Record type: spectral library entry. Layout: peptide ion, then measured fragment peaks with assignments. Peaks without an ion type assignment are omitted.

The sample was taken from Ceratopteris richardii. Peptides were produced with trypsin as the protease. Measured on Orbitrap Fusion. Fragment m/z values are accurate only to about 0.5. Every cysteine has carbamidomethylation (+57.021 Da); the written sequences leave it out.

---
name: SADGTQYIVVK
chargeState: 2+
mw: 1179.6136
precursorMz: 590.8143
data:
  274.1: 3  # b_3
  345.2: 13  # y_3
  414.1: 3  # b_5-H2O
  432.1: 3  # b_5
  458.4: 5  # y_4
  502.9: 18  # y_9-H2O++
  511.9: 19  # y_9++
  581.9: 100  # p-H2O++
  621.4: 7  # y_5
  622.4: 2  # y_5 M+1
  705.2: 3  # b_7-H2O
  723.3: 2  # b_7
  749.5: 12  # y_6
  750.5: 5  # y_6 M+1
  818.4: 5  # b_8-H2O
  836.3: 9  # b_8
  837.3: 2  # b_8 M+1
  850.5: 6  # y_7
  851.4: 4  # y_7 M+1
  907.5: 13  # y_8
  908.5: 5  # y_8 M+1
  917.4: 3  # b_9-H2O
  935.4: 6  # b_9
  936.4: 3  # b_9 M+1
  1016.5: 4  # b_10-H2O
  1022.5: 23  # y_9
  1023.5: 12  # y_9 M+1
  1034.5: 8  # b_10
  1035.4: 4  # b_10 M+1
ID confidence: very strong, 99%

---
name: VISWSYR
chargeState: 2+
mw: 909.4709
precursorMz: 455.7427
data:
  185.1: 18  # a_2
  213.1: 17  # b_2
  300.2: 4  # b_3
  425.1: 5  # y_3
  446.9: 44  # p-H2O++
  611.3: 6  # y_4
  612.3: 2  # y_4 M+1
  698.3: 100  # y_5
  699.2: 35  # y_5 M+1
ID confidence: strong, 95%

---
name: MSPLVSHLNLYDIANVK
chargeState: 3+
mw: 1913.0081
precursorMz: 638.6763
data:
  546.9: 6  # b_10++
  566.1: 100  # y_15+++
  659.3: 8  # y_6
  694.0: 7  # y_12++
  743.7: 23  # y_13++
  822.4: 6  # y_7
  848.7: 62  # y_15++
  892.2: 17  # y_16++
ID confidence: very strong, 99%

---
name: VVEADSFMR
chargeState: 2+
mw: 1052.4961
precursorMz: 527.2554
data:
  171.2: 8  # a_2
  199.1: 13  # b_2
  306.2: 6  # y_2
  328.1: 8  # b_3
  399.3: 4  # b_4
  428.1: 5  # y_7++
  453.3: 6  # y_3
  540.2: 5  # y_4
  655.1: 14  # y_5
  656.2: 5  # y_5 M+1
  726.3: 21  # y_6
  727.4: 7  # y_6 M+1
  855.3: 100  # y_7
  856.4: 46  # y_7 M+1
ID confidence: very strong, 99%